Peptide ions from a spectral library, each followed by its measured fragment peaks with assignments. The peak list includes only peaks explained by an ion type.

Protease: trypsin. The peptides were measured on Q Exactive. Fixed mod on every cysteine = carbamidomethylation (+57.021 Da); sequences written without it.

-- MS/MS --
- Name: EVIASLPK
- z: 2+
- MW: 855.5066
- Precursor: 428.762
Ion m/z & Intensity [%] & assignment \\
244.1657 & 100 & y2 \\
201.1234 & 45 & a2 \\
515.3190 & 33 & y5 \\
226.1551 & 16 & y2-H2O \\
147.1131 & 15 & y1 \\
129.1023 & 15 & y1-H2O \\
444.2826 & 13 & y4 \\
628.4035 & 13 & y6 \\
254.1500 & 13 & int(IAS-H2O) \\
272.1607 & 11 & int(IAS) \\
357.2503 & 9 & y3 \\
185.1288 & 9 & int(IA) \\
102.0555 & 8 & a1 \\
130.0866 & 6 & y1-NH3 \\
211.1080 & 6 & b2-H2O \\
229.1188 & 5 & b2 \\
324.1923 & 5 & b3-H2O \\
157.1336 & 5 & int(IA-CO) \\
497.3075 & 3 & y5-H2O \\
159.0765 & 2 & int(AS) \\
339.2383 & 2 & y3-H2O \\
101.1075 & 2 & immonium K \\
227.1380 & 1 & y2-NH3 \\
Probability correct: 0.99